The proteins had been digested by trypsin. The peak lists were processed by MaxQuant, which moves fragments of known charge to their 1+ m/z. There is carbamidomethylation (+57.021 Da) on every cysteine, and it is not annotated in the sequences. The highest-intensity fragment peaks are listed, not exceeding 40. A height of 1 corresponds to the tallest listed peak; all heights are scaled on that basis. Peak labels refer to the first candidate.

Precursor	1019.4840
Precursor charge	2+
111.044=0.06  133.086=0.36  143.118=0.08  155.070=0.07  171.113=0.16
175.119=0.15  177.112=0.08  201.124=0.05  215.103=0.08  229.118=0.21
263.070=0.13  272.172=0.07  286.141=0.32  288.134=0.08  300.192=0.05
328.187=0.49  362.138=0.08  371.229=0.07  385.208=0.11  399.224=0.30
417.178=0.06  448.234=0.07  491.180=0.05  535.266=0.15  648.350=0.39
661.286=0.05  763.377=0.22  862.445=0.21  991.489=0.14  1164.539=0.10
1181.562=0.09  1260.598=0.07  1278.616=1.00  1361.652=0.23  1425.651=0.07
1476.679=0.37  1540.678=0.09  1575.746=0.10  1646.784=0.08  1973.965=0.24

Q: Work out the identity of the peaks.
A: 175.119 y1, 448.234 y3, 535.266 y4, 648.350 y5, 763.377 y6, 862.445 y7, 991.489 y8, 1181.562 y9, 1278.616 y10, 1425.651 y11, 1540.678 y12, 229.118 b2, 328.187 b3, 399.224 b4, 1164.539 y9-17, 1260.598 y10-18, 1361.652 y11-64, 1476.679 y12-64, 1575.746 y13-64, 1646.784 y14-64, 201.124 a2, 300.192 a3, 371.229 a4, 143.118 int(VA-28), 171.113 int(VA), 215.103 int(DV), 263.070 int(DM(ox)), 286.141 int(DVA), 288.134 int(PW(kyn)), 362.138 int(VDM(ox)), 385.208 int(DVAV), 417.178 int(PW(kyn)E)

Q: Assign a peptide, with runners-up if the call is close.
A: LDVAVDM(ox)PW(kyn)EVDLSCLR
How sure: 90%
Close rivals: none

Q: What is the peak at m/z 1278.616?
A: The signal at m/z 1278.616 corresponds to y10, namely the last 10 residues (PWEVDLSCLR), charge 1+.

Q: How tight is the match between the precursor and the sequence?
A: Calculated m/z: 1019.4846; error: -0.6 ppm.